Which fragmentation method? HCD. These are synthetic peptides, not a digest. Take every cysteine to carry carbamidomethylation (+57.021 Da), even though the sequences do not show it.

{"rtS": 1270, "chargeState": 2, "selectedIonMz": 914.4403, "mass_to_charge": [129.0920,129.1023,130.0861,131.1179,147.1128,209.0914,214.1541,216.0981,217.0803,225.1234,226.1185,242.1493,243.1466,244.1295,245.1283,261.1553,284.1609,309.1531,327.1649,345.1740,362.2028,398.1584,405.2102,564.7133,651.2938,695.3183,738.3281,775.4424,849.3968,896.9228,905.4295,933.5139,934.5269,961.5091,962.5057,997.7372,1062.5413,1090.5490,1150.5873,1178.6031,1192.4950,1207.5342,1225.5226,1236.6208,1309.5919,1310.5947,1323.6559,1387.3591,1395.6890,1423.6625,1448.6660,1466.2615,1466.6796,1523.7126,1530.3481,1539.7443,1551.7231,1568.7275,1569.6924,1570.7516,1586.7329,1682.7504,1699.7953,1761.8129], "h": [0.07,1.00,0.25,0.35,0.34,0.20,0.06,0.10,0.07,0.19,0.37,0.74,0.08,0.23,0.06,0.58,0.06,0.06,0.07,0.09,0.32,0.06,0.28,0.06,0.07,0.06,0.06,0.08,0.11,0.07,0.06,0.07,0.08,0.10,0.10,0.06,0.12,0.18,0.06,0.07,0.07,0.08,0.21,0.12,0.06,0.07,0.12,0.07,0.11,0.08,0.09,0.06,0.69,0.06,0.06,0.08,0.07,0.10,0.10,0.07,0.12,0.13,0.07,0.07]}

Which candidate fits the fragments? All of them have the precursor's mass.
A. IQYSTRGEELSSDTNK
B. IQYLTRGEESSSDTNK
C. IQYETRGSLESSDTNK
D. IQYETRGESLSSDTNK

The answer is IQYLTRGEESSSDTNK, option B.

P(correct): 0.99
Matched peaks:
| m/z | ion |
|---|---|
| 147.1128 | y1+ |
| 261.1553 | y2+ |
| 362.2028 | y3+ |
| 651.2938 | y6+ |
| 738.3281 | y7+ |
| 1310.5947 | y12+ |
| 1423.6625 | y13+ |
| 1586.7329 | y14+ |
| 242.1493 | b2+ |
| 405.2102 | b3+ |
| 775.4424 | b6+ |
| 961.5091 | b8+ |
| 1090.5490 | b9+ |
| 1466.6796 | b13+ |
| 129.1023 | y1-H2O+ |
| 130.0861 | y1-NH3+ |
| 243.1466 | y2-H2O+ |
| 244.1295 | y2-NH3+ |
| 345.1740 | y3-NH3+ |
| 1192.4950 | y11-NH3+ |
| 1568.7275 | y14-H2O+ |
| 1569.6924 | y14-NH3+ |
| 225.1234 | b2-NH3+ |
| 1448.6660 | b13-H2O+ |
| 214.1541 | a2+ |
| 933.5139 | a8+ |
| 905.4295 | p-H2O++ |
| 216.0981 | internal TN |
| 217.0803 | internal ES |
| 962.5057 | b8+ isotope |